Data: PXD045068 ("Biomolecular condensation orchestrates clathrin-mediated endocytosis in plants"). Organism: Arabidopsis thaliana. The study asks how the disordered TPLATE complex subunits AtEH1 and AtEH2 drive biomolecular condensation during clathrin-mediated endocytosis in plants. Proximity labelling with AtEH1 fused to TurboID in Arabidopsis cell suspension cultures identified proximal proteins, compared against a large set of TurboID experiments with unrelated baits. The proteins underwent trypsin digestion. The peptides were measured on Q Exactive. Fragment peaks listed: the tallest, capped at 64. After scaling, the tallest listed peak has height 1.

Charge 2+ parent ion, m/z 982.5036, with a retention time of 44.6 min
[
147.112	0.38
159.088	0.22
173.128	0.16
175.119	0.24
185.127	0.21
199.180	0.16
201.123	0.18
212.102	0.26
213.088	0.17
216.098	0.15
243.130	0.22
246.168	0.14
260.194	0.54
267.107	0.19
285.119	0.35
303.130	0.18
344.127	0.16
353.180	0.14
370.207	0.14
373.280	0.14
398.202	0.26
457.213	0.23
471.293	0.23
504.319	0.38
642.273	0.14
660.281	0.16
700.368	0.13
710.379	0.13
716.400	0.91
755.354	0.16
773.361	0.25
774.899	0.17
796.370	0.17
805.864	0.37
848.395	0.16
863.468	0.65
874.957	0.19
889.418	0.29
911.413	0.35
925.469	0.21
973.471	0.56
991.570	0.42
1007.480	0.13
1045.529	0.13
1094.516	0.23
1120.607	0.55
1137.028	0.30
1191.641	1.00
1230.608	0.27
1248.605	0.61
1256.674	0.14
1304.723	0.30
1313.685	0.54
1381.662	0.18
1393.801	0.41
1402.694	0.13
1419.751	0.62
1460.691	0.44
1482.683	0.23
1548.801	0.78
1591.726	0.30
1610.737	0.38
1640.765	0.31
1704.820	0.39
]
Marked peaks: y1+ +K at 147.112 | y2+ +I at 260.194 | y3+ +I at 373.280 | y4+ +M at 504.319 | y6+ +PD at 716.400 | y7+ +F at 863.468 | y8+ +K at 991.570 | y9+ +E at 1120.607 | y10+ +A at 1191.641 | y11+ +L at 1304.723 | y12+ +D at 1419.751 | y12++ at 710.379 | y13+ +E at 1548.801 | y13++ at 774.899 | y15++ +SI at 874.957 | b3+ +GGT at 216.098 | b4+ +S at 303.130 | b7+ +IED at 660.281 | b8+ +L at 773.361 | b12+ at 1248.605 | b14+ +PD at 1460.691 | b15+ +M at 1591.726 | b15++ at 796.370 | b16+ +I at 1704.820 | b4-H2O+ at 285.119 | b5-H2O+ at 398.202 | b7-H2O+ at 642.273 | b8-H2O+ at 755.354 | b12-H2O+ at 1230.608 | int. SI-CO at 173.128 | int. LA at 185.127 | int. SI at 201.123 | int. PD at 213.088 | int. PDM at 344.127 | int. PDMI at 457.213
Candidate: GGTSIEDLAEKFPDMIIK - 0.99
Molecular formula: C87H142N20O29S
Matched intensity: 63%
Bonds covered: 14 of 17
Precursor neutral mass: 1962.993 Da